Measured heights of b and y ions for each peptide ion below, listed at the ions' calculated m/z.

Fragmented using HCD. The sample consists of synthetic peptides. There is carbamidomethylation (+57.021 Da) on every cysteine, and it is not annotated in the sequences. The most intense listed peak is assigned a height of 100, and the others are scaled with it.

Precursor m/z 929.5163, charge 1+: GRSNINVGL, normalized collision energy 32
214.130	44	b2
301.162	50	b3
402.235	36	y4
415.205	86	b4
528.289	80	b5
642.332	100	b6
741.400	58	b7
798.422	86	b8

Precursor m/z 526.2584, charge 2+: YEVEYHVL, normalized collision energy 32
132.102	6	y1
231.170	6	y2
293.113	100	b2
368.229	49	y3
380.205	1	y6++
392.182	8	b3
411.177	7	b6++
521.224	5	b4
531.293	28	y4
660.335	23	y5
684.288	3	b5
759.404	50	y6
821.346	5	b6
888.446	21	y7

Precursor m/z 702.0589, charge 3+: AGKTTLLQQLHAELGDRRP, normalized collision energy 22
116.071	6	y1
214.640	29	y3++
257.161	13	b3
358.208	14	b4
428.273	10	y3
459.256	5	b5
572.340	7	b6
696.386	100	b13++
710.376	24	y12++
766.918	34	y13++
823.460	16	y14++
838.952	9	b16++
873.984	32	y15++
924.508	72	y16++

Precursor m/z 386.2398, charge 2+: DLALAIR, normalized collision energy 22
175.119	3	y1
229.118	41	b2
236.666	1	y4++
272.184	2	y5++
288.203	4	y2
300.155	17	b3
328.726	1	y6++
359.240	23	y3
413.239	2	b4
472.324	38	y4
484.277	1	b5
543.361	100	y5